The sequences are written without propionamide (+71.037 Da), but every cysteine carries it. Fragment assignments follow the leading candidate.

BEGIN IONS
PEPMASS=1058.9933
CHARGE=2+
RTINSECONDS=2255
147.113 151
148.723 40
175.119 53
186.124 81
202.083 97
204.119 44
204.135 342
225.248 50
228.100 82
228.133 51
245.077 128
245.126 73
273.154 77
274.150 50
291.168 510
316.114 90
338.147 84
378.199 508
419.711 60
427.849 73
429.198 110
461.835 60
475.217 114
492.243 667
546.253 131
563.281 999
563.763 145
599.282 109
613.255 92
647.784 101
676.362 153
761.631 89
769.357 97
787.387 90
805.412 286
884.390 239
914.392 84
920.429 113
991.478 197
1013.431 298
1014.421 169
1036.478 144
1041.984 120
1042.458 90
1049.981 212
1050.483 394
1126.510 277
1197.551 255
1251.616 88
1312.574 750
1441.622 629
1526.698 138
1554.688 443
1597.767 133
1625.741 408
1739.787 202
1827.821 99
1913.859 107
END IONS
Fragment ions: 147.113 y1 +K | 204.135 y2 +G | 291.168 y3 +S | 378.199 y4 +S | 492.243 y5 +N | 563.281 y6 +A | 676.362 y7 +I | 805.412 y8 +E | 920.429 y9 +D | 991.478 y10 +A | 228.100 b2 +(+27.99)-QA | 613.255 b5 +QQE | 769.357 b6 +R | 884.390 b7 +D | 1013.431 b8 +E | 1126.510 b9 +L | 563.763 b9++ | 1197.551 b10 +A | 599.282 b10++ | 1312.574 b11 +D | 1441.622 b12 +E | 1554.688 b13 +I | 1625.741 b14 +A | 1739.787 b15 +N | 1913.859 b17 +SS | 186.124 y2-H2O | 273.154 y3-H2O | 475.217 y5-NH3 | 546.253 y6-NH3 | 787.387 y8-H2O | 338.147 b3-H2O | 647.784 b11-H2O++ | 1049.981 precursor-H2O++ | 1050.483 precursor-NH3++ | 202.083 internal-NS | 245.077 internal-DE | 316.114 internal-ADE | 429.198 internal-DELA
Assignment: (+27.99)-QAQQERDELADEIANSSGK [0.85]
PTMs: formylation on the N-terminus
Chemical formula: C84H137N27O37
Theoretical neutral mass: 2115.9669 Da
Precursor mass error: +2.4 ppm
Explained intensity: 85%
From protein: Myosin-9 (MYH9, P35579)
Residues: 1698-1716
Taxon: Homo sapiens
Neutral mass: 2115.972 Da
Residues whose order the peaks leave open: Q1-A2, Q3-E5

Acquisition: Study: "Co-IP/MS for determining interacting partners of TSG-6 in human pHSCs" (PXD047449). Species sampled: Homo sapiens. Recorded for this sample: material: primary hepatic stellate cells; treatment: recombinant His-tagged TSG-6; time: 2 h; extract: anti-His tag co-immunoprecipitation. Proteins were digested with trypsin. The mass spectrometer used was Orbitrap Fusion, with HCD as the fragmentation method.